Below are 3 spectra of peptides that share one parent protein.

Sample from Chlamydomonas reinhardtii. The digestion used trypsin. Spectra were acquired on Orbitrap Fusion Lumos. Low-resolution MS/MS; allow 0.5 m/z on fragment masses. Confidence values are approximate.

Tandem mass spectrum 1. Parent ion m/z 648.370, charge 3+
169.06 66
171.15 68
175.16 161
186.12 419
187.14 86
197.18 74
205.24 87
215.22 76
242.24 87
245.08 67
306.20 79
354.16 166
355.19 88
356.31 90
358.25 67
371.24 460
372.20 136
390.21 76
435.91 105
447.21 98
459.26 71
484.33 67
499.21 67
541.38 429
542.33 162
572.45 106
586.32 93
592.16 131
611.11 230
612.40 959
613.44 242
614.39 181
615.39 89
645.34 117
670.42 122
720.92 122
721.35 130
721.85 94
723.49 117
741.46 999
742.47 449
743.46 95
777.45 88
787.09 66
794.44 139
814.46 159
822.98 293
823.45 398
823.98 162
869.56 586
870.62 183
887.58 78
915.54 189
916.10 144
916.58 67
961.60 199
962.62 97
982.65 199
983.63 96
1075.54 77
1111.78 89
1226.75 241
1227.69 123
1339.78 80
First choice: IGKGFTLDELKEAGIPVR [99%]
Labelled peaks: 171.15 [b2], 175.16 [y1], 186.12 [y3^2+], 354.16 [y3-NH3], 356.31 [b4], 371.24 [y3], 372.20 [y3 isotope], 484.33 [y4], 541.38 [y5], 542.33 [y5 isotope], 586.32 [b6-H2O], 612.40 [y6], 613.44 [y6 isotope], 670.42 [y12^2+], 720.92 [y13^2+], 723.49 [y7-H2O], 741.46 [y7], 742.47 [y7 isotope], 787.09 [b15^2+], 794.44 [y14^2+], 823.45 [y15^2+], 869.56 [y8], 870.62 [y8 isotope], 915.54 [y17^2+], 961.60 [b9], 962.62 [b9 isotope], 982.65 [y9], 983.63 [y9 isotope], 1111.78 [y10], 1226.75 [y11], 1227.69 [y11 isotope], 1339.78 [y12]

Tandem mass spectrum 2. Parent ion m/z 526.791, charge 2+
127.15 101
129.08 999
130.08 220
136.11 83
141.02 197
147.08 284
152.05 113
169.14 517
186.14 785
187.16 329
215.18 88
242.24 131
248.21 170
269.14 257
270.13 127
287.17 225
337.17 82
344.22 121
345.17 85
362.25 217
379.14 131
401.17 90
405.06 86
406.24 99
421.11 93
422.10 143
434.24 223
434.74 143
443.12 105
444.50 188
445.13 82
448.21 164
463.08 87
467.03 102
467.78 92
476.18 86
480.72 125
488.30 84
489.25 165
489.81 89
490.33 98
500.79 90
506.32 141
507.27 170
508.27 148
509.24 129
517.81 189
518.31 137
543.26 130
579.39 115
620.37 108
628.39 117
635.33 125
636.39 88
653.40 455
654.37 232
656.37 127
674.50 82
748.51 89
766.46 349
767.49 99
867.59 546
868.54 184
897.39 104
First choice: GQTLKYNTK [99%]
Labelled peaks: 129.08 [y1-H2O], 136.11 [imm. Y], 147.08 [y1], 169.14 [b2-NH3], 186.14 [b2], 248.21 [y2], 269.14 [b3-H2O], 287.17 [b3], 344.22 [y3-H2O], 362.25 [y3], 434.24 [y7^2+], 507.27 [y4-H2O], 517.81 [prec-H2O^2+], 653.40 [y5], 654.37 [y5 isotope], 748.51 [y6-H2O], 766.46 [y6], 767.49 [y6 isotope], 867.59 [y7], 868.54 [y7 isotope]

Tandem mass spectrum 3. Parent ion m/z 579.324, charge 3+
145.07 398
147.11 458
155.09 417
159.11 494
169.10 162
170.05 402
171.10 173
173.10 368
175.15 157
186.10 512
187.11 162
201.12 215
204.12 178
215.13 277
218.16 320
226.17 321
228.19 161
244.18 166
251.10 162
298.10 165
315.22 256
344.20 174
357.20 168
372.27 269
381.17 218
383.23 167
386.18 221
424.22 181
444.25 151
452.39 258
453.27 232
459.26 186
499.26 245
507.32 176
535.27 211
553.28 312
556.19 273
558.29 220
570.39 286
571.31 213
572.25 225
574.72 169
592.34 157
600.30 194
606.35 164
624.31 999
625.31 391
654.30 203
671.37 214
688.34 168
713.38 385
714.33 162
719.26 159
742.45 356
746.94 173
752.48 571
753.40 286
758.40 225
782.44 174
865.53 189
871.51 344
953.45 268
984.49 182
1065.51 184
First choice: ATAGKELAEIKATAYAK [99%]
Labelled peaks: 145.07 [a2], 147.11 [y1], 155.09 [b2-H2O], 173.10 [b2], 201.12 [y2-NH3], 215.13 [b5^2+], 218.16 [y2], 226.17 [b3-H2O], 244.18 [b3], 381.17 [y3], 452.39 [y4], 535.27 [y5-H2O], 553.28 [y5], 558.29 [b6], 592.34 [b12^2+], 606.35 [y6-H2O], 624.31 [y6], 625.31 [y6 isotope], 654.30 [y12^2+ or b7-NH3], 671.37 [b7], 742.45 [b8], 746.94 [y14^2+], 752.48 [y7], 753.40 [y7 isotope], 782.44 [y15^2+], 865.53 [y8], 871.51 [b9], 984.49 [b10], 1065.51 [y10]

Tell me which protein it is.
60S ribosomal protein L13 (CHLRE_14g630100v5, A8IUV7).

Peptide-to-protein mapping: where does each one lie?
GQTLKYNTK (60-68), IGKGFTLDELKEAGIPVR (71-88), ATAGKELAEIKATAYAK (175-191).

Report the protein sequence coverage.
The protein has 218 residues and they cover 44 of them (20%).